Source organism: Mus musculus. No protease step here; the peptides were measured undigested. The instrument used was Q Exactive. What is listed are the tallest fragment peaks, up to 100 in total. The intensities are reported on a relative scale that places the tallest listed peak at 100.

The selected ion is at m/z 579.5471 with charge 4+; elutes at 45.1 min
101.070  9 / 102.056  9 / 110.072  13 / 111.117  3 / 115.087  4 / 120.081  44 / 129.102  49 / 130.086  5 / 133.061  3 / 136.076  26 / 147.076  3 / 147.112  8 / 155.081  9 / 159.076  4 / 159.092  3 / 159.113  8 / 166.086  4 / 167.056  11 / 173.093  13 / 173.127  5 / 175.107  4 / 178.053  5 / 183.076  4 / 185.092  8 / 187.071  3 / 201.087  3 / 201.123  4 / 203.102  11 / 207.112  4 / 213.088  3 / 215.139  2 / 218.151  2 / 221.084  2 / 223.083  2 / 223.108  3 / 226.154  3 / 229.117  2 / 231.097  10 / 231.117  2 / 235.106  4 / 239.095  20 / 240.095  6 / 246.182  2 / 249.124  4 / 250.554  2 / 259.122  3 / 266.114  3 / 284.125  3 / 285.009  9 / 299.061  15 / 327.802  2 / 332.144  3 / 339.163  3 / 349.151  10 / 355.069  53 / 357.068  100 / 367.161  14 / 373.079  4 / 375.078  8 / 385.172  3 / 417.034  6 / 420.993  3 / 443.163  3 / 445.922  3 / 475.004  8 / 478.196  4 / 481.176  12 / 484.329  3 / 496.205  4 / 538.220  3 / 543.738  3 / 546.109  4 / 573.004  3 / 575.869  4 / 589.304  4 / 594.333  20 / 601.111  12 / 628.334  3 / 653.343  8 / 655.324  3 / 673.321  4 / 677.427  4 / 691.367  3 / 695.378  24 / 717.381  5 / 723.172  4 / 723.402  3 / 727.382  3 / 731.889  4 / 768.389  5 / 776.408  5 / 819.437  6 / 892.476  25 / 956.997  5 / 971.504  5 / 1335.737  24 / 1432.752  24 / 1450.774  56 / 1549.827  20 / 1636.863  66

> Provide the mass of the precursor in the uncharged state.
Taking the proton mass 1.00728 off the m/z and then multiplying by 4 gives 2314.159 Da.

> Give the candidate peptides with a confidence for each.
EATTEFSVDARALTQTGGPHVK (prob. 99%)

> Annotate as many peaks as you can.
y1 = 147.112, y2 = 246.182, y6 = 594.333, y7 = 695.378, y13 = 1335.737, y13(3+) = 445.922, y14 = 1450.774, y15 = 1549.827, y16 = 1636.863, y17(2+) = 892.476, y18(2+) = 956.997, b2 = 201.087, y1-H2O = 129.102, y1-NH3 = 130.086, y14-H2O = 1432.752, y14-NH3(2+) = 717.381, b2-H2O = 183.076, b3-H2O = 284.125, b4-H2O = 385.172, a1 = 102.056, a2 = 173.093, int(TTE) = 332.144, Imm-Q = 101.070, Imm-H = 110.072, Imm-F = 120.081

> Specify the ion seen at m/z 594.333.
Ion y6 is the peak at m/z 594.333: the last 6 residues (GGPHVK), charge 1+.

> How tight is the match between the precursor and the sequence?
That is an error of +1.7 ppm, since the calculated m/z is 579.5461.

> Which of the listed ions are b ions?
b2.